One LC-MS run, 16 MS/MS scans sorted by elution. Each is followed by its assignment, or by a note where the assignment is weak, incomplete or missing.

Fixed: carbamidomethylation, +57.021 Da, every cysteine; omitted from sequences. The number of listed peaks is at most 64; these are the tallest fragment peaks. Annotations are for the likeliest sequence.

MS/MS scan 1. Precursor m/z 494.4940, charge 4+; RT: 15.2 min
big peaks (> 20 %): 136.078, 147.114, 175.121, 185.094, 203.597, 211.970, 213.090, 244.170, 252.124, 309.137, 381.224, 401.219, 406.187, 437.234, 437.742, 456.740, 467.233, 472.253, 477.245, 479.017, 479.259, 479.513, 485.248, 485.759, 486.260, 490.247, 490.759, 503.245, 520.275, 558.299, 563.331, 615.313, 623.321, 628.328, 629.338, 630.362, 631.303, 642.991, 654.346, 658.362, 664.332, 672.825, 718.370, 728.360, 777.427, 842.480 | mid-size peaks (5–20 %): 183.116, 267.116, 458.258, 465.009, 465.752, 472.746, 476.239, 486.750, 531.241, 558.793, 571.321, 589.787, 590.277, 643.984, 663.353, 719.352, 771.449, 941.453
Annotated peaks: y1 = 175.121; y3 = 401.219; y5 = 658.362; y6 = 771.449; y7 = 842.480; y8++ = 486.260; y10++ = 558.299; y11++ = 615.313; y12++ = 672.825; b4 = 309.137; b5 = 406.187; b5++ = 203.597; b6 = 503.245; b6++ = 252.124; b7 = 631.303; y13-NH3++ = 728.360
ID: GHGGPPQDNSGEALKEPER (confidence 99%)
Modified residues: none
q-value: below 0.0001
Order not shown by the fragments: G1-G4, S10-G11, K15-E16, P17-E18

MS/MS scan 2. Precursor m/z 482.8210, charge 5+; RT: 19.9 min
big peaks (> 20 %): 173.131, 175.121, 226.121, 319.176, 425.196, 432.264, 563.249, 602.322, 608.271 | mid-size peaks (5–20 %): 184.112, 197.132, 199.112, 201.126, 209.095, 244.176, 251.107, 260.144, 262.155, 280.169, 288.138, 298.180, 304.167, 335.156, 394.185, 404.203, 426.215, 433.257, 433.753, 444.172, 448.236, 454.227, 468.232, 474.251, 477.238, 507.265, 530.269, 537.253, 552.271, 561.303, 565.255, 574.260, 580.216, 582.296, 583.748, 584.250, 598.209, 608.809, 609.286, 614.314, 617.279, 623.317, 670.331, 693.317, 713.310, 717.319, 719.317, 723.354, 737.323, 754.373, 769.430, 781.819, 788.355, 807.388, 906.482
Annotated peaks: y1 = 175.121; y2 = 262.155; y3 = 319.176; y4 = 432.264; y5 = 561.303; b2 = 288.138; b3 = 425.196; b6 = 788.355; a2 = 260.144
ID: TWHPEHFVCTHCQEEIGSR (confidence 90%)
Modified residues: only the fixed ones
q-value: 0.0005
Order not shown by the fragments: T1-W2, P4-H6, F7-E14

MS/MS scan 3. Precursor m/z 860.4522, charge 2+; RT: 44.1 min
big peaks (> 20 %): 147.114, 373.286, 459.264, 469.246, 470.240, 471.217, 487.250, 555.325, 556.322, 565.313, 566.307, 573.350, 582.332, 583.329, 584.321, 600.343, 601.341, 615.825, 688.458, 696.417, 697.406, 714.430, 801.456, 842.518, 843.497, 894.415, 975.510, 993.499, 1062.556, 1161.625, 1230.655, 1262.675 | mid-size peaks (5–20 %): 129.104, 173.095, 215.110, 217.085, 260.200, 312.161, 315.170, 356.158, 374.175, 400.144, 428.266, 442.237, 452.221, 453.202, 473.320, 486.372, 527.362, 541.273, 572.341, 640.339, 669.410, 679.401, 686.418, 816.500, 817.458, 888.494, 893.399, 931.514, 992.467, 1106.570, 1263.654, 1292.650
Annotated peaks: y7 = 801.456; y8 = 888.494; y10 = 1062.556; y11 = 1161.625; y12 = 1262.675; b2 = 217.085; b3-H2O = 312.161; b5-H2O = 541.273; b6-H2O = 640.339
ID: DTLQTVSSSPVTEISR (confidence 90%)
Modified residues: none
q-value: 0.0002
Order not shown by the fragments: D1-T2, L3-Q4, P10-R16

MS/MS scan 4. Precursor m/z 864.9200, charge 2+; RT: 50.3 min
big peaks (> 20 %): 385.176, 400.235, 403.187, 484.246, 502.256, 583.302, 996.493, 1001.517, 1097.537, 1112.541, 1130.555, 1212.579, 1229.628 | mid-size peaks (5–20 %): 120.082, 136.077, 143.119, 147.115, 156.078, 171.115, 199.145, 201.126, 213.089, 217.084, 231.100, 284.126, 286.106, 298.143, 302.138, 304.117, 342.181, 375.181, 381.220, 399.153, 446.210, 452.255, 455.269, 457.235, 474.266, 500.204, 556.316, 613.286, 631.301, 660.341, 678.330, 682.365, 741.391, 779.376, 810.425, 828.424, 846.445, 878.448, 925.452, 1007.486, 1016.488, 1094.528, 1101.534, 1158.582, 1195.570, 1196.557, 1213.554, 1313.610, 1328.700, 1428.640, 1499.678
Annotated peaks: y4 = 400.235; y6 = 678.330; y7 = 779.376; y8 = 878.448; y9 = 1007.486; y10 = 1094.528; y11 = 1195.570; b2 = 171.115; b11-H2O = 1196.557; a2 = 143.119; F immonium = 120.082; Y immonium = 136.077
ID: AVTDFTSEVTYDPAGR (confidence 99%)
Modified residues: none
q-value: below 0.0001
Order not shown by the fragments: A1-V2, T3-F5, Y11-D12, P13-R16
Probable co-eluting peptide: ETADTDTADQVMASFK (2+), giving y1 = 147.115; b2 = 231.100; b3 = 302.138; y3 = 381.220; y4 = 452.255; y5 = 583.302; y6 = 682.365; y7 = 810.425; y8 = 925.452; y9 = 996.493; y10 = 1097.537; y13 = 1428.640; y14 = 1499.678

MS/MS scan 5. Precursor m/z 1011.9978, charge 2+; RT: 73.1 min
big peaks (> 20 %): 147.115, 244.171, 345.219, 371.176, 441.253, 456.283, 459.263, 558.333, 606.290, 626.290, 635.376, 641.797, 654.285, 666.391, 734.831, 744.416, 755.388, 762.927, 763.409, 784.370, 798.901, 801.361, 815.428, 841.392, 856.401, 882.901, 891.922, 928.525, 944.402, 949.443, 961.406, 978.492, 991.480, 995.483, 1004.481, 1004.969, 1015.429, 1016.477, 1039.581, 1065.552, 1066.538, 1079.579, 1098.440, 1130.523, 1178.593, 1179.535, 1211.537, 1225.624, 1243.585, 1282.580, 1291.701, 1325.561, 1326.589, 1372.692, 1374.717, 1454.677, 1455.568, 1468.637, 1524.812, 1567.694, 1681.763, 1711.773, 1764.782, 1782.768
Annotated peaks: y1 = 147.115; y7 = 944.402; y8 = 1015.429; y10 = 1325.561; y12 = 1567.694; b4 = 456.283; b9 = 1079.579
ID: KDVLIEFYAPWCGHCK (confidence 90%)
Modified residues: only the fixed ones
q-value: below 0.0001
Order not shown by the fragments: K1-L4, I5-E6, F7-Y8, P10-C15

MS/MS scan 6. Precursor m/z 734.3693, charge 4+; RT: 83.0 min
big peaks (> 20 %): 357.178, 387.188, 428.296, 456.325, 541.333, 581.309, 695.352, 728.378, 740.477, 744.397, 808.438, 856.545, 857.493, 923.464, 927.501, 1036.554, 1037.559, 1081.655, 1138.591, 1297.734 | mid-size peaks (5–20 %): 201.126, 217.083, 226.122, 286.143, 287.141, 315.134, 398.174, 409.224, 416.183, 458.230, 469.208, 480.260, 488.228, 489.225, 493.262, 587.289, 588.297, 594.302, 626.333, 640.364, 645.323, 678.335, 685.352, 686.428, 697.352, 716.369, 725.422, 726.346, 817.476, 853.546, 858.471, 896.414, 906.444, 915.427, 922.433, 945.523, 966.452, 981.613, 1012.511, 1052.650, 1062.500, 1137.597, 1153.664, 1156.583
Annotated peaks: y4 = 594.302; y9 = 1156.583; y16++ = 922.433; b6 = 645.323; b7 = 744.397; y10-H2O++ = 626.333; b2-NH3 = 226.122
ID: KNTDSVVIFSGEGSDELTQGYIYFHK (confidence 60%); or something unlisted (confidence 40%)

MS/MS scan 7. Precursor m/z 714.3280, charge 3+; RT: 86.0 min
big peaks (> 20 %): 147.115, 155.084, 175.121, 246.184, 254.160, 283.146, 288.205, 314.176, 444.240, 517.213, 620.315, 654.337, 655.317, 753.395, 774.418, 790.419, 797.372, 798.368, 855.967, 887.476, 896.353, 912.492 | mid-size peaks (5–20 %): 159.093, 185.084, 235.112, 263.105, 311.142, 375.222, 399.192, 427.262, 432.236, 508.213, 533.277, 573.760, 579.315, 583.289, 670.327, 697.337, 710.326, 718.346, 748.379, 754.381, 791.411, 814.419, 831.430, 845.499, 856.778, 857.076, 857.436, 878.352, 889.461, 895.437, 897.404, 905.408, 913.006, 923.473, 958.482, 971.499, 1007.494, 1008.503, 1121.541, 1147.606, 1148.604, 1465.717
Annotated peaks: y1 = 147.115; y4 = 432.236; y5 = 533.277; y6 = 620.315; y8 = 790.419; y9 = 887.476; y9++ = 444.240; b2 = 311.142; a2 = 283.146
ID: YFAYDCEASFPGISTGPMK (confidence 90%)
Modified residues: only the fixed ones
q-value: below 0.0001
Order not shown by the fragments: Y1-F2, A3-F10, G12-I13, G16-M18

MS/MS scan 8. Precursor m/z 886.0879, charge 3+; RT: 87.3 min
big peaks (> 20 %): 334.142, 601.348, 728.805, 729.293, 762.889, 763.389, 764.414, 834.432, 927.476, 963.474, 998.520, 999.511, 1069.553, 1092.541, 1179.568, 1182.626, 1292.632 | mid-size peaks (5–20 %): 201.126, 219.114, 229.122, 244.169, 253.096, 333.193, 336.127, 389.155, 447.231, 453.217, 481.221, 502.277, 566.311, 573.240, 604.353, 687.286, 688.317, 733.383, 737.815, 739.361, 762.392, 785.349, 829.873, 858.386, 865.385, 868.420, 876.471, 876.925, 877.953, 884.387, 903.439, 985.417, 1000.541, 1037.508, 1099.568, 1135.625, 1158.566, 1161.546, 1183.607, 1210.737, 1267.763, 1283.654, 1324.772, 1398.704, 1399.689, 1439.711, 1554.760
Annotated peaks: y4 = 502.277; y5 = 601.348; y6 = 764.414; y7 = 927.476; y8 = 998.520; y9 = 1069.553; y10 = 1182.626; y12 = 1398.704; b2 = 253.096; b8 = 985.417; b11++ = 687.286; b12++ = 737.815; b14++ = 829.873; b15++ = 865.385; y15-H2O++ = 877.953; b12-H2O++ = 728.805; b12-NH3++ = 729.293; b13-H2O++ = 785.349; LD-CO internal = 201.126; LD internal = 229.122; CLD internal = 389.155
ID: DHEKDQMTCLDTLAAYYVQQAR (confidence 99%)
Modified residues: only the fixed ones
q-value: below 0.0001
Order not shown by the fragments: D1-H2, E3-T8, C9-L10, Q19-R22

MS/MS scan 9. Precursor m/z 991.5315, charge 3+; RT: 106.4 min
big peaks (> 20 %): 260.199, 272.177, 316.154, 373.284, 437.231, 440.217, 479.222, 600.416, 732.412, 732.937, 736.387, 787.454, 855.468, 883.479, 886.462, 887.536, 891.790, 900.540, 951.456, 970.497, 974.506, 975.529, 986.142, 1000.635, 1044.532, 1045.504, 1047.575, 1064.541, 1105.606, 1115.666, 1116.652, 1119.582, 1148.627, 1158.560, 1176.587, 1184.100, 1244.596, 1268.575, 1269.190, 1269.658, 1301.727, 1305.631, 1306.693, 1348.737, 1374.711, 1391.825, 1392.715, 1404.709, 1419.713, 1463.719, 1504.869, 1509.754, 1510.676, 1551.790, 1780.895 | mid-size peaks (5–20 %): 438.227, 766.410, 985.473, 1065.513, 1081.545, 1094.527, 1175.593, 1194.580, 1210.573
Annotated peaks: y2 = 260.199; y3 = 373.284; y5 = 600.416; y9 = 1000.635; y10 = 1115.666; b3 = 437.231; b6 = 736.387; b8 = 951.456; b9 = 1064.541; b10-NH3 = 1175.593; b25-H2O++ = 1404.709; a2 = 272.177
ID: WLHGLESQIQSDDYGKDLTSVNILLK (confidence 90%)
Modified residues: none
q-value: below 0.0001
Order not shown by the fragments: W1-H3, G4-E6, S7-Q8, Q10-K16, L18-V21, N22-I23, L25-K26

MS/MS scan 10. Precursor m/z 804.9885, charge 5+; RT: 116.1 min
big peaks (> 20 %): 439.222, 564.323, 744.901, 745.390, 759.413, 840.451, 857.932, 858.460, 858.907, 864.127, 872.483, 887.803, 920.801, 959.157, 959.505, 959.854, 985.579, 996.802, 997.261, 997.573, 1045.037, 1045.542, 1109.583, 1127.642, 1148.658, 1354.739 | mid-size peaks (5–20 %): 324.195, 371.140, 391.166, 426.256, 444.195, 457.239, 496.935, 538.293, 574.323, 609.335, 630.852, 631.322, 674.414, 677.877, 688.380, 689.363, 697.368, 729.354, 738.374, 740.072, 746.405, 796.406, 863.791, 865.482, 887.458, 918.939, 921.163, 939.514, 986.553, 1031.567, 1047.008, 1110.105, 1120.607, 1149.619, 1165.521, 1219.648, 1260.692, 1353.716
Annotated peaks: y4 = 426.256; y12 = 1260.692; y12++ = 630.852; y14++ = 744.901; y14+++ = 496.935; y20+++ = 745.390; b10 = 1165.521
ID: TEFKVDSDDQWGEYSCVFLPEPMGTANIQLHGPPR (confidence 60%); or something unlisted (confidence 40%)

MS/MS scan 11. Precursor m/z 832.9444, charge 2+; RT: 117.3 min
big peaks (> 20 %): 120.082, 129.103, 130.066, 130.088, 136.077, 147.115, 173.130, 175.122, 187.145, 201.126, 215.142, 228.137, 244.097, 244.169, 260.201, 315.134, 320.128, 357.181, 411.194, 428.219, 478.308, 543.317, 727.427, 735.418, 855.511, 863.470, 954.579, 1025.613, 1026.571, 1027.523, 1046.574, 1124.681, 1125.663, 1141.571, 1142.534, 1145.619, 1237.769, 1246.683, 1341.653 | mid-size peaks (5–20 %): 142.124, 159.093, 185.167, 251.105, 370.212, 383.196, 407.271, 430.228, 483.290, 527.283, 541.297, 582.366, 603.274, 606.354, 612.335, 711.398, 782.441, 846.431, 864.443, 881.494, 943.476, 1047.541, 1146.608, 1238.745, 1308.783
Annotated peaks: y1 = 147.115; y2 = 260.201; y8 = 1046.574; y10 = 1246.683; b3 = 320.128; y1-H2O = 129.103; y1-NH3 = 130.088; F immonium = 120.082; W immonium = 159.093
ID: DGFVTVDELKDWIK (confidence 90%)
Modified residues: none
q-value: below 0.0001
Order not shown by the fragments: D1-F3, T5-V6, D7-W12
Probable co-eluting peptide: INEAIVAVQAIIADPK (2+), giving b2 = 228.137; y2 = 244.169; b3 = 357.181; b4 = 428.219; y5 = 543.317; y9 = 954.579; y10 = 1025.613; y11 = 1124.681; y12 = 1237.769

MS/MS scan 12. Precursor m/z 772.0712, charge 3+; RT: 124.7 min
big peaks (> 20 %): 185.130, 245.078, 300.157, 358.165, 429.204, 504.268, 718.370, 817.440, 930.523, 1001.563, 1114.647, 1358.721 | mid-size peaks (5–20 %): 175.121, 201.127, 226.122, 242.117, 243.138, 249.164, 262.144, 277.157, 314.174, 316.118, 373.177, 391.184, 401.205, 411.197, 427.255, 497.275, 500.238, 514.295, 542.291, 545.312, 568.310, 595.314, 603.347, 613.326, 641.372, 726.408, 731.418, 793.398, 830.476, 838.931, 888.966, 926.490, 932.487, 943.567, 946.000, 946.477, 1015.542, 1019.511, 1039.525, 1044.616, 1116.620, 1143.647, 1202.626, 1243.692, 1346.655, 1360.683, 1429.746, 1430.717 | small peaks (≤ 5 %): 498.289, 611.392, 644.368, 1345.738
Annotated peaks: y1 = 175.121; y5 = 545.312; y6 = 644.368; y9 = 1015.542; y10 = 1143.647; y15++ = 838.931; y17++ = 946.000; y18++ = 1019.511; b2 = 277.157; y6-NH3++ = 314.174; a2 = 249.164
ID: YLFDVSMLSDKEELVGAELR (confidence 90%)
Modified residues: none
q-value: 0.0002
Order not shown by the fragments: Y1-L2, D4-V5, S6-D10, E12-L14, G16-L19

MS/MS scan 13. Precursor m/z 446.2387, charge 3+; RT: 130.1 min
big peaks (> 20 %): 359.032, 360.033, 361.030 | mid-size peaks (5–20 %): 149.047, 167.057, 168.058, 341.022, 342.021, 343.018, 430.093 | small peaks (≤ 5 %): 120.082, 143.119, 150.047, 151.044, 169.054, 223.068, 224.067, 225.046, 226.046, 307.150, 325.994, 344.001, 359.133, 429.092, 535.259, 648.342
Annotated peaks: y2 = 307.150; y4 = 535.259; y5 = 648.342; a2 = 143.119; F immonium = 120.082
ID: GIEELFLDLCK (confidence 90%)
Modified residues: only the fixed ones
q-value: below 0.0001
Order not shown by the fragments: G1-F6, D8-L9, C10-K11

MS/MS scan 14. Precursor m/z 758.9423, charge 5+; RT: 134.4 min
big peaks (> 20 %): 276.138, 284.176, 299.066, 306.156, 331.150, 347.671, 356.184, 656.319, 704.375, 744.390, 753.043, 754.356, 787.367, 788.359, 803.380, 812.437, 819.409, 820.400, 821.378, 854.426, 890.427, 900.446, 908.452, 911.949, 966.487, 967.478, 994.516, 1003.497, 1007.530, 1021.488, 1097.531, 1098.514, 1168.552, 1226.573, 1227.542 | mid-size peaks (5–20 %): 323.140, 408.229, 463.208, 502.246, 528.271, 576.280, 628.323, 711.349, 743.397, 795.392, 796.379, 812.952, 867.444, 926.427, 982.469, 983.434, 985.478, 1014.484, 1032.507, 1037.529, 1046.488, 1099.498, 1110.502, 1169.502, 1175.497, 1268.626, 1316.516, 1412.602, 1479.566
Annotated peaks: y2 = 284.176; y6 = 704.375; y7 = 819.409; y8 = 966.487; y9 = 1097.531; y10 = 1226.573; y11 = 1412.602; b5 = 528.271; b6 = 656.319; b7 = 787.367; b8 = 900.446; b3-H2O = 306.156; b9-NH3 = 1046.488
ID: SVHGFQMLYADCYMNREEFWEMFDGSLYHK (confidence 90%)
Modified residues: only the fixed ones
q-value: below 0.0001
Order not shown by the fragments: S1-F5, Y9-F19, G25-Y28, H29-K30

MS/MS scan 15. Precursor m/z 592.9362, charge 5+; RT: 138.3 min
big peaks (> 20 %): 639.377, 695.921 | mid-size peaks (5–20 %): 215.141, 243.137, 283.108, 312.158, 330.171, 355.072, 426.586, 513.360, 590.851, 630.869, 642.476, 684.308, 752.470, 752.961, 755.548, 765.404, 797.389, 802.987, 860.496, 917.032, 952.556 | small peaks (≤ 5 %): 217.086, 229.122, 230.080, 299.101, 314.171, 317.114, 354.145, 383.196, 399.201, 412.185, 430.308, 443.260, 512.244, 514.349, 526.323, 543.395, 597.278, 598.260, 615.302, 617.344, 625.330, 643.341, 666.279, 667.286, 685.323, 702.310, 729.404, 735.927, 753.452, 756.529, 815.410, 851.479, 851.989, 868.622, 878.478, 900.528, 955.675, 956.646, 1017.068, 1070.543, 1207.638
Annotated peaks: y4 = 513.360; y10++ = 590.851; y11++ = 639.377; y11+++ = 426.586; y12++ = 695.921; y13++ = 752.470; y14++ = 802.987; y15++ = 860.496; y16++ = 917.032; y17++ = 952.556; y18++ = 1017.068; b8 = 702.310; b9 = 815.410; y11-NH3++ = 630.869; y15-H2O++ = 851.479; y15-NH3++ = 851.989; b3-H2O = 283.108; b4-H2O = 354.145; b7-H2O = 597.278; b7-NH3 = 598.260; b8-H2O = 684.308; b9-H2O = 797.389; TI internal = 215.141; DT internal = 217.086; LD internal = 229.122; LE internal = 243.137; LDT-H2O internal = 312.158; LEA internal = 314.171; LDT internal = 330.171
ID: EGNASGVSLLEALDTILPPTRPTDKPLR (confidence 90%)
Modified residues: none
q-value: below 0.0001
Order not shown by the fragments: E1-S8, P19-D24, K25-R28

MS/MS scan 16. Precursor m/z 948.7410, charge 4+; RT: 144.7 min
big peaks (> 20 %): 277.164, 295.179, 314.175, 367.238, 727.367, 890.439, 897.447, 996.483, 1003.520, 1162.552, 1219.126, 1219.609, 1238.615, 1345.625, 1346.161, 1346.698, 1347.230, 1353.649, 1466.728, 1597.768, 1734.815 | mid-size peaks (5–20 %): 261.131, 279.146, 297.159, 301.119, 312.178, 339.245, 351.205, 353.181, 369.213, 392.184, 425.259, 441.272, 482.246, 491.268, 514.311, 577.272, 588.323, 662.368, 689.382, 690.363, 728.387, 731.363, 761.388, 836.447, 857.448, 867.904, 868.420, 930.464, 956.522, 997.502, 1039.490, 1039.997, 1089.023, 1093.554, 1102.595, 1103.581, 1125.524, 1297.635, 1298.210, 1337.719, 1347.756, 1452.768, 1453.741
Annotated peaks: y2 = 312.178; y3 = 425.259; y4 = 588.323; y5 = 689.382; y6 = 836.447; y7 = 996.483; y8 = 1125.524; y9 = 1238.615; y10 = 1353.649; y11 = 1466.728; y12 = 1597.768; y13 = 1734.815; y13++ = 867.904; y16++ = 1039.490; y17++ = 1089.023; y18++ = 1162.552; y22+++ = 897.447; y23+++ = 930.464; b3 = 392.184; b5 = 577.272; b6 = 690.363; b7 = 761.388; b8 = 890.439; b9 = 1003.520; b10 = 1102.595; b13-H2O = 1337.719; DQG internal = 301.119; IAE internal = 314.175; LVPG internal = 367.238; PGVLF internal = 514.311; y16++ M+1 = 1039.997
ID: YIDQGIAELVPGVLFVDEVHMLDIECFTYLHR (confidence 99%)
Modified residues: only the fixed ones
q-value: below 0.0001
Order not shown by the fragments: Y1-D3, Q4-G5, P11-L14, D17-V19, H31-R32

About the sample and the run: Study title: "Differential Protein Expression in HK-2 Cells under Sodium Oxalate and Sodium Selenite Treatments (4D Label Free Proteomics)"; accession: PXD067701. Source species: Homo sapiens. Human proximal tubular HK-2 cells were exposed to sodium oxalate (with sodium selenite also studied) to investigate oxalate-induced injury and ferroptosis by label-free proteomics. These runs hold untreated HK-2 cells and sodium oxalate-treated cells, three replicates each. Sample conditions: strain: HK-2; material: cells. enzyme=trypsin. Instrument: Q Exactive (fragmentation by HCD).